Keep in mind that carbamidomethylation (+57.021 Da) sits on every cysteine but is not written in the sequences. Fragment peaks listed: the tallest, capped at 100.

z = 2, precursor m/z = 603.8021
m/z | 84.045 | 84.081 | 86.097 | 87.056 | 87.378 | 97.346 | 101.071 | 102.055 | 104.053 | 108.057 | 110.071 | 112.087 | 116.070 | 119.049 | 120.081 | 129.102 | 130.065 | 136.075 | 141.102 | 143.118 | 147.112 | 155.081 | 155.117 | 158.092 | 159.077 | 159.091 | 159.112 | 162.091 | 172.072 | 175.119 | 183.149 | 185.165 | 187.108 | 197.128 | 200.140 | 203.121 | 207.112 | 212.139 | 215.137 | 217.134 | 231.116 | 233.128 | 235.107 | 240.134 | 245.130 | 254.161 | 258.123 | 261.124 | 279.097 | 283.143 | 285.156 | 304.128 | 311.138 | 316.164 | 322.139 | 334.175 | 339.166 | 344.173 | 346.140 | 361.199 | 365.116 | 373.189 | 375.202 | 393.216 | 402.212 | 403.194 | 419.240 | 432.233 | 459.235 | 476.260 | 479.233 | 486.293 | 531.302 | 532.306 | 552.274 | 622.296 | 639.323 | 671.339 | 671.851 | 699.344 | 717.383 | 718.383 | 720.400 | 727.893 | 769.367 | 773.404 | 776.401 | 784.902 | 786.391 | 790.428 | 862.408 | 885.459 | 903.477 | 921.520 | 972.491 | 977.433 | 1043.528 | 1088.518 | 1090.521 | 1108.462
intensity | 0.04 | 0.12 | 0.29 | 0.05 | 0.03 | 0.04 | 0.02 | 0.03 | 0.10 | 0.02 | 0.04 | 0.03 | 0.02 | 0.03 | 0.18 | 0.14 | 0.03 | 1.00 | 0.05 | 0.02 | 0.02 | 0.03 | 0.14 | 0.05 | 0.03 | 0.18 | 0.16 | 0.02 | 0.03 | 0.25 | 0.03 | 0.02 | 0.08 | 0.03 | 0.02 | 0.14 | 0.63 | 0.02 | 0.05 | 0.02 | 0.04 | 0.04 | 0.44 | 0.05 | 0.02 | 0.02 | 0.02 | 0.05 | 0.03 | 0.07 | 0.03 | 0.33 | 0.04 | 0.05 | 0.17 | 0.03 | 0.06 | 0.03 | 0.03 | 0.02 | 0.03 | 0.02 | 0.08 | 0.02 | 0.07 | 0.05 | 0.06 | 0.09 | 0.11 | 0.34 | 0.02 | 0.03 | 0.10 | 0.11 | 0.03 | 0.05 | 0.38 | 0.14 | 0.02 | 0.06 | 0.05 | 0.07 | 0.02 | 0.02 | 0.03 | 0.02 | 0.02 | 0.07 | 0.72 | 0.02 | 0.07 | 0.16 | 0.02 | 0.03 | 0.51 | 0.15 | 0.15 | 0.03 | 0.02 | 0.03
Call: YASVFYGPFR
Chance of being right: 0.99
Molecular formula: C60H79N13O14 | Calculated mass: 1205.5869 Da | Precursor error: +2.2 ppm | Share of listed intensity explained: 63% | Backbone bonds with an ion: 8 of 9
Fragment assignments: {"175.119": "y1", "419.240": "y3", "476.260": "y4", "639.323": "y5", "786.391": "y6", "885.459": "y7", "972.491": "y8", "1043.528": "y9", "235.107": "b2", "322.139": "b3", "158.092": "y1-NH3", "402.212": "y3-NH3", "459.235": "y4-NH3", "622.296": "y5-NH3", "769.367": "y6-NH3", "304.128": "b3-H2O", "403.194": "b4-H2O", "207.112": "a2", "155.081": "GP internal", "159.077": "AS internal", "159.112": "SV-CO internal", "187.108": "SV internal", "217.134": "PF-CO internal", "245.130": "PF internal", "283.143": "FY-CO internal", "311.138": "FY internal", "316.164": "SVF-H2O internal", "334.175": "SVF internal", "112.087": "immonium R-NH3", "120.081": "immonium F", "136.075": "immonium Y"}

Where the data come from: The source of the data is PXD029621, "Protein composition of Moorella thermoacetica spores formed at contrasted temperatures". The sample derives from Moorella thermoacetica ATCC 39073. The sample: strain: ATCC 39073; material: spores; treatment: sporulation at 55 °C; medium: meat liver agar; extract: total spore protein extract. Proteins were proteolysed with trypsin. Instrument and fragmentation method: Exactive Plus, HCD.